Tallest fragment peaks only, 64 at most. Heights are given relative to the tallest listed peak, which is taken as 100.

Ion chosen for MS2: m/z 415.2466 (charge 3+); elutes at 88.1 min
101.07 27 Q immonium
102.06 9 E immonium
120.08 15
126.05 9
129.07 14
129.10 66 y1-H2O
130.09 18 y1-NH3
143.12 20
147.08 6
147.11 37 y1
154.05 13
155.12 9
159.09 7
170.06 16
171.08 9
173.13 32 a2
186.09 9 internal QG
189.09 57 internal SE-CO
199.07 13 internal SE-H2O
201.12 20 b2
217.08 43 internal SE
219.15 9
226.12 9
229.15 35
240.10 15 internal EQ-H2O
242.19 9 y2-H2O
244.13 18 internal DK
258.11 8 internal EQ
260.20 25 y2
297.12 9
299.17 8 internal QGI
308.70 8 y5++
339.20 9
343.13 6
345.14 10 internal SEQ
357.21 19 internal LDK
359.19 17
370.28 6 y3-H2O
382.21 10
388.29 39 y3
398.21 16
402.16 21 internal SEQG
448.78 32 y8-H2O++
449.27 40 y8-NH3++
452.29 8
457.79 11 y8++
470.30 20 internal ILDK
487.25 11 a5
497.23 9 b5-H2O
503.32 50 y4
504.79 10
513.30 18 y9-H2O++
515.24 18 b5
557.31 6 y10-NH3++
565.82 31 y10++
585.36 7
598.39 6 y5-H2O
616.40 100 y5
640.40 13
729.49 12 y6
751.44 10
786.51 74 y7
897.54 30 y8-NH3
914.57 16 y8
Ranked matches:
- LSEQGILDKLK (0.99)
Modified residues: none
Elemental formula: C55H98N14O18
Theoretical neutral mass: 1242.7184 Da
Backbone bonds with an ion: 10 of 10
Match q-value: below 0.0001
Protein's organism: Mus musculus
Neutral mass: 1242.718 Da

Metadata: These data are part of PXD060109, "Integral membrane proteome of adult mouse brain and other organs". This sample is of Mus musculus origin. Sample conditions: genotype: wild type; material: forebrain; extract: integral membrane fraction (carbonate-extracted); time: adult. Digest: trypsin.